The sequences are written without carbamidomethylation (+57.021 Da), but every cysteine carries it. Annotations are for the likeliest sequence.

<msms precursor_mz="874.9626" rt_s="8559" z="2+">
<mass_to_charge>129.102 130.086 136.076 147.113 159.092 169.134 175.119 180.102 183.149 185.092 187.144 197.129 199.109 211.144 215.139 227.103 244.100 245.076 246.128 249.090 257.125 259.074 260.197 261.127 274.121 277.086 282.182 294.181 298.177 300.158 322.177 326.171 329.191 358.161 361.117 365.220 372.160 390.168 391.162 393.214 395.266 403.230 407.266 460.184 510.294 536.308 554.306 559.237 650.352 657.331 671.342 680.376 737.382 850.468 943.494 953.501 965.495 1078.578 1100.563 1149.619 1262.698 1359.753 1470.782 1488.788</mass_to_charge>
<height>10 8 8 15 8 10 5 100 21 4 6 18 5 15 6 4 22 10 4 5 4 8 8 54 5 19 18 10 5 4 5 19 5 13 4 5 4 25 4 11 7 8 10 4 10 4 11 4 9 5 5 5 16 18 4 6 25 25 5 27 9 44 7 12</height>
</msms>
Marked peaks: 147.11 y1 +K | 260.20 y2 +L | 407.27 y3 +F | 536.31 y4 +E | 650.35 y5 +N | 737.38 y6 +S | 850.47 y7 +L | 965.50 y8 +D | 1078.58 y9 +L | 1149.62 y10 +A | 1262.70 y11 +L | 1359.75 y12 +P | 680.38 y12++ | 1488.79 y13 +E | 261.13 b2 +LM[Oxidation] | 390.17 b3 +E | 671.34 b6 +PLA | 129.10 y1-H2O | 130.09 y1-NH3 | 1470.78 y13-H2O | 197.13 b2-CH4SO | 326.17 b3-CH4SO | 372.16 b3-H2O | 183.15 internal PL-CO | 199.11 internal EP-CO | 211.14 internal PL | 227.10 internal EP | 249.09 internal M[Oxidation]E-CO | 259.07 internal M[Oxidation]E-H2O | 277.09 internal M[Oxidation]E | 282.18 internal PLA | 300.16 internal ALD | 391.16 internal NEF | 395.27 internal PLAL | 510.29 internal PLALD
Candidate peptides:
  LM[Oxidation]EPLALDLSNEFLK [0.99]
Modified residues: oxidation on M2
Calculated mass: 1747.9066 Da
Precursor error: +2.3 ppm
Organism: Caenorhabditis elegans
Precursor neutral mass: 1747.911 Da
Order not fixed by the main ion series: L1-M2

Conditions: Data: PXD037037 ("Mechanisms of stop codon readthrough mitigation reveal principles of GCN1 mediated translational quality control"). Organisms in this study: Caenorhabditis elegans and Homo sapiens. Digested with trypsin. The measurements used Q Exactive HF as the mass spectrometer and HCD for fragmentation.